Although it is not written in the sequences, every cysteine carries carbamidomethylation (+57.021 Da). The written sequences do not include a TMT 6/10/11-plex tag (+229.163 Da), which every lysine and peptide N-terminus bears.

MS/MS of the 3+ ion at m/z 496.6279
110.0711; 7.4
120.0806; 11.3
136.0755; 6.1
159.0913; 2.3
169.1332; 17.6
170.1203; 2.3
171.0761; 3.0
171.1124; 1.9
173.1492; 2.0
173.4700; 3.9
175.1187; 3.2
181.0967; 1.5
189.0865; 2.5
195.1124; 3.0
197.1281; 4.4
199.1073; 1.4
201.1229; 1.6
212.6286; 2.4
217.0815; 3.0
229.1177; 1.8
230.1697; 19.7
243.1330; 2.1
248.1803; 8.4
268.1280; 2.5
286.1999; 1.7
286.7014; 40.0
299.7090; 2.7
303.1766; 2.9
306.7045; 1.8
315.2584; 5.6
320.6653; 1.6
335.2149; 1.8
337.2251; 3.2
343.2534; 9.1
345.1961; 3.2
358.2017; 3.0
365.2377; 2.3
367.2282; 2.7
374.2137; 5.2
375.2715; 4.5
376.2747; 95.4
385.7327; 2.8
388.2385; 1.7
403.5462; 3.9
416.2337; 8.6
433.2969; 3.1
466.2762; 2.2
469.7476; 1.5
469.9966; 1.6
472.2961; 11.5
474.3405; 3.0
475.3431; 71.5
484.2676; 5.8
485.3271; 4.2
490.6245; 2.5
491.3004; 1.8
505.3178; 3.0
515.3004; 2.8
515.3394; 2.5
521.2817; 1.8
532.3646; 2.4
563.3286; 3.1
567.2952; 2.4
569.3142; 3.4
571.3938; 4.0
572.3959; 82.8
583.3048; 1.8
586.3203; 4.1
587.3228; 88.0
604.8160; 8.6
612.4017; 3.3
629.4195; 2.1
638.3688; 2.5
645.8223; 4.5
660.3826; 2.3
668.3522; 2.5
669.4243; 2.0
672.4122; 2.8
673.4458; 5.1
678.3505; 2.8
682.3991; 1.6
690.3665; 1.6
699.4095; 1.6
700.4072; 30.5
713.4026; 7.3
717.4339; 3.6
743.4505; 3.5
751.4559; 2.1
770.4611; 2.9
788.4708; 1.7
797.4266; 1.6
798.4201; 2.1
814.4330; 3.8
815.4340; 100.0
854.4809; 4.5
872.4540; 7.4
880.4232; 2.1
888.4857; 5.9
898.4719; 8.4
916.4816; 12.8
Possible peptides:
1. IEDLDTPVK [very high, 99%]
Modified residues: only the fixed ones
Elemental formula: C61[13C]8H116N12[15N]2O21
Cleavages seen: 8 of 8
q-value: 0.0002
Species: Chaetomium thermophilum
Marked peaks: 815.43 b5; 376.27 y1; 587.32 b3; 572.40 y3; 475.34 y2; 286.70 y3²⁺; 700.41 b4; 230.17 intact tag; 169.13 internal-PV-CO; 916.48 b6; 472.30 b2; 343.25 b1; 898.47 b6-H2O; 888.49 a6; 315.26 a1; 673.45 y4; 197.13 internal-PV; 569.31 b3-H2O; 337.23 y4²⁺; 217.08 internal-DT; 770.46 y5-H2O; 672.41 a4; 385.73 y5-H2O²⁺; 189.09 internal-DT-CO; 490.62 p-H2O³⁺; 171.11 internal-TP-CO; 229.12 internal-DL; 788.47 y5; 201.12 internal-DL-CO; 682.40 b4-H2O; 797.43 b5-H2O; 181.10 internal-TP-H2O; 199.11 internal-TP

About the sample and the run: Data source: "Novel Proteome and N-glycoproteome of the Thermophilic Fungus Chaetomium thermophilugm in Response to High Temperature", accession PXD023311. Sampled organism(s): Thermochaetoides thermophila. Sample details: strain: CGMCC 3.17990; material: mycelium; medium: CCM medium; time: 3 days growth; temperature: 30, 50 and 55 °C mixed in one TMT set; fraction: 9. Proteolysis: trypsin. For these measurements the instrument was Q Exactive Plus and fragmentation was done by HCD.